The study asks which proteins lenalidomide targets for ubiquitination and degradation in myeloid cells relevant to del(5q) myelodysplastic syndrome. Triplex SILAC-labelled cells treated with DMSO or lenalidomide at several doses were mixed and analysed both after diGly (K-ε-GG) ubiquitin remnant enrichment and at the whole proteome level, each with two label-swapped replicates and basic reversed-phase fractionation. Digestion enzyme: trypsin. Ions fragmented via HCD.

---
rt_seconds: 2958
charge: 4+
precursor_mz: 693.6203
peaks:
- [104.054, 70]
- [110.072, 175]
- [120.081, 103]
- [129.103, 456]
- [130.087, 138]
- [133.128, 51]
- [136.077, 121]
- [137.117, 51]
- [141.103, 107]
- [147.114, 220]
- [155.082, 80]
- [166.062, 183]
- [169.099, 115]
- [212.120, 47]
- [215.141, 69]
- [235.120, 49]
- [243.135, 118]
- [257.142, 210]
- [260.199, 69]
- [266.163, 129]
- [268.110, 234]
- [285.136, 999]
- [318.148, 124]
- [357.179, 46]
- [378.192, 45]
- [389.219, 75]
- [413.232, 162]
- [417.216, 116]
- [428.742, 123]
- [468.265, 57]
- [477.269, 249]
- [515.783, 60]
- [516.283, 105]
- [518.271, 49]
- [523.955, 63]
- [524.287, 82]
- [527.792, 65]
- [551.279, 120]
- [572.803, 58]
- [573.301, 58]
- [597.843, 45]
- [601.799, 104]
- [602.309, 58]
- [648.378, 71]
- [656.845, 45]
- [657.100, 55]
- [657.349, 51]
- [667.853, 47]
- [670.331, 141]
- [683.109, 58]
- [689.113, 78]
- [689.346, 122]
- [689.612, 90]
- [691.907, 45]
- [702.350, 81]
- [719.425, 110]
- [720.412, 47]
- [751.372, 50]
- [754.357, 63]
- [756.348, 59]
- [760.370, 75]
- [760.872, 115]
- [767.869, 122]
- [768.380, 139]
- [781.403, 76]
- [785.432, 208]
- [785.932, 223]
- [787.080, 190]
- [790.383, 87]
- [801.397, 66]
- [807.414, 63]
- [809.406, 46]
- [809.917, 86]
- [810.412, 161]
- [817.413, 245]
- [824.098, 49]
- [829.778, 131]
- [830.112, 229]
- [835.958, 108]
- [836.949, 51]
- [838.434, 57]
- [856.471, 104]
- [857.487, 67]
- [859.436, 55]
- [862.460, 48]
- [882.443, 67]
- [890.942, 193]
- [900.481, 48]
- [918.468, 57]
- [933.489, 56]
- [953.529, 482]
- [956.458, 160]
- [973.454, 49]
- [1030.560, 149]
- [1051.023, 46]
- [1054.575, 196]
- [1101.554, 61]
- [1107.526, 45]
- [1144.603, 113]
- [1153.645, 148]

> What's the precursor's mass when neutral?
Mass (neutral) 2770.452 Da, computed as (m/z − 1.00728) × 4.

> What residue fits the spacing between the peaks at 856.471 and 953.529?
The interval measures 97.058 and matches proline (P), residue mass 97.053.

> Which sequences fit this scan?
FHKPGENYKTPGYVVTPHTMNLLK
Assignment confidence: confident, 99%

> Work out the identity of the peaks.
147.114 y1 | 260.199 y2 | 719.425 y6 | 856.471 y7 | 428.742 y7(2+) | 953.529 y8 | 477.269 y8(2+) | 1054.575 y9 | 527.792 y9(2+) | 1153.645 y10 | 785.432 y14(2+) | 523.955 y14(3+) | 835.958 y15(2+) | 787.080 y21(3+) | 829.778 y22(3+) | 285.136 b2 | 413.232 b3 | 973.454 b8 | 1101.554 b9 | 551.279 b9(2+) | 601.799 b10(2+) | 760.370 b13(2+) | 809.917 b14(2+) | 859.436 b15(2+) | 573.301 b15(3+) | 129.103 y1-18 | 130.087 y1-17 | 468.265 y8-18(2+) | 670.331 b12-17(2+) | 751.372 b13-18(2+) | 801.397 b14-17(2+) | 257.142 a2 | 689.113 parent-18(4+) | 155.082 int. PG | 235.120 int. PH | 266.163 int. HK | 318.148 int. PGY | 417.216 int. PGYV | 516.283 int. PGYVV | 104.054 immonium M | 110.072 immonium H | 120.081 immonium F | 136.077 immonium Y | 524.287 y14(3+) iso1 | 760.872 b13(2+) iso1 | 785.932 y14(2+) iso1 | 810.412 b14(2+) iso1 | 830.112 y22(3+) iso1

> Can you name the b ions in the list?
b2, b3, b8, b9, b10, b13, b14 and b15.